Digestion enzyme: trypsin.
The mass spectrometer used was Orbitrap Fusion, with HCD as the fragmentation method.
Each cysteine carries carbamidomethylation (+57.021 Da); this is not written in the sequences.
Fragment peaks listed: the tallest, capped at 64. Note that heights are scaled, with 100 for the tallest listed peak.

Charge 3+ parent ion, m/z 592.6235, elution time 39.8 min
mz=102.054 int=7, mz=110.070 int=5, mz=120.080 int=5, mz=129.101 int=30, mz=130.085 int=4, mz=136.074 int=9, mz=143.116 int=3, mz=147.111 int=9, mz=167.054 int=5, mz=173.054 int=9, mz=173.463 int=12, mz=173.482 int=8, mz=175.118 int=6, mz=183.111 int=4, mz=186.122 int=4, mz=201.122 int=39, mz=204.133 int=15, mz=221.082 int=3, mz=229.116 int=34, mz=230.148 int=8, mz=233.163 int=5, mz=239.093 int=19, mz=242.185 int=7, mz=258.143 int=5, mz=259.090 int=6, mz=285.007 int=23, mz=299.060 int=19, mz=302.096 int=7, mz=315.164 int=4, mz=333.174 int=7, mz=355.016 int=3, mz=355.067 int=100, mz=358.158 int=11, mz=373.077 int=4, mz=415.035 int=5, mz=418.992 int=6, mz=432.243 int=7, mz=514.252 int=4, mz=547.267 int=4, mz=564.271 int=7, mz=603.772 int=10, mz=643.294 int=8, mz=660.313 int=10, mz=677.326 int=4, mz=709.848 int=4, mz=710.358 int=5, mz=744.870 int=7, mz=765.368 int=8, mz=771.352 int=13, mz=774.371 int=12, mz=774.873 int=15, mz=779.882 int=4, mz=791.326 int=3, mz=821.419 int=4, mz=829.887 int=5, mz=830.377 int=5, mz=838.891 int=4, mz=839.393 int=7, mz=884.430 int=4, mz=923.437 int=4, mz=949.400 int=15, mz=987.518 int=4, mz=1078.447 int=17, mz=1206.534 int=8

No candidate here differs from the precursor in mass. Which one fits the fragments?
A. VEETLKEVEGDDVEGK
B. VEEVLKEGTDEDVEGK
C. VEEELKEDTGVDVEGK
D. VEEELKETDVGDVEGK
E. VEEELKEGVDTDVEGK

Selected: B, VEEVLKEGTDEDVEGK. A count of matched b and y ions gives 10 for A, 16 for B, 10 for C, 10 for D and 10 for E.

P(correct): 99%
Interpreted peaks: 201.122: a2+, 229.116: b2+, 129.101: y1-H2O+, 1078.447: y10+, 949.400: y9+, 204.133: y2+, 774.873: y14++ M+1, 774.371: y14++, 358.158: b3+, 660.313: y12++, 603.772: y11++, 147.111: y1+, 765.368: y14-H2O++, 1206.534: y11+, 102.054: E immonium, 839.393: y15++ M+1, 333.174: y3+, 432.243: y4+, 830.377: y15-NH3++, 829.887: y15-H2O++, 709.848: y13++, 547.267: y5+, 838.891: y15++, 315.164: y3-H2O+, 130.085: y1-NH3+, 186.122: y2-H2O+, 791.326: y7+